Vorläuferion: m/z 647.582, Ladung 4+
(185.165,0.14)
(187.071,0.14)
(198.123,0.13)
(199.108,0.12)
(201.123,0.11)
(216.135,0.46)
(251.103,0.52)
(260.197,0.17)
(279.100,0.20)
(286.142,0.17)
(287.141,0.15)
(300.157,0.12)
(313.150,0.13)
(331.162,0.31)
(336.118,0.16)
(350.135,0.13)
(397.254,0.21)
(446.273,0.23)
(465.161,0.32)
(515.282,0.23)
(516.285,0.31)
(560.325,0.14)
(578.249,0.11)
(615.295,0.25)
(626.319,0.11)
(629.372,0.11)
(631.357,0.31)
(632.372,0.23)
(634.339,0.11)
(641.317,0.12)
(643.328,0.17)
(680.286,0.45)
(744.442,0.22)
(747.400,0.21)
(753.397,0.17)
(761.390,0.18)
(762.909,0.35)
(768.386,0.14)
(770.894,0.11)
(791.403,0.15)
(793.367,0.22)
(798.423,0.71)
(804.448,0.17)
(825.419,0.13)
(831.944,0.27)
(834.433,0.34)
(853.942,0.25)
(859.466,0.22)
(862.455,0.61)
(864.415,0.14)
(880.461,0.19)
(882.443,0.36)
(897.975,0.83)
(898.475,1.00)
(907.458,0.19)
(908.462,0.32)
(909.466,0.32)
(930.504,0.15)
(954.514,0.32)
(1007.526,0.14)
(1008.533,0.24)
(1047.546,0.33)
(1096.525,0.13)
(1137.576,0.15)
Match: SKDYGEIAQAFRPGHADIAYHLK
Confidence: 99%
Mods: none
Monoisotopic mass: 2586.2979 Da
Explained intensity: 63%
Backbone bonds with an ion: 15 of 22
Protein match: Chorismate synthase (aroC, A1BA52)
Residues: 92-114
Fragment annotation: y_16++ 13C at 898.475; y_16++ at 897.975; y_14++ at 798.423; y_15++ at 862.455; internal-DY-CO at 251.103; b_2 at 216.135; b_6 at 680.286; y_13++ at 762.909; y_19++ at 1047.546; y_17++ at 954.514; internal-DYGE at 465.161; b_3 at 331.162; y_5 at 631.357; y_15-NH3++ at 853.942; b_17+++ at 615.295; b_7 at 793.367; y_6 at 744.442; y_7 at 859.466; y_3 at 397.254; internal-DY at 279.100; y_2 at 260.197; precursor-NH3++++ at 643.328; internal-DYG at 336.118; y_21+++ at 791.403; y_8 at 930.504; internal-GE at 187.071; b_8 at 864.415; y_4 at 560.325; b_3-H2O at 313.150; b_2-H2O at 198.123; internal-YGE at 350.135; internal-GEI at 300.157; b_2-NH3 at 199.108

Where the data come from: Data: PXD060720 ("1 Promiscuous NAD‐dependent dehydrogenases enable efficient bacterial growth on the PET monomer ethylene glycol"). Sampled organism(s): Paracoccus denitrificans SD1. The sample: material: cells. The proteins were cleaved with trypsin. Measured on Orbitrap Exploris 480 (HCD).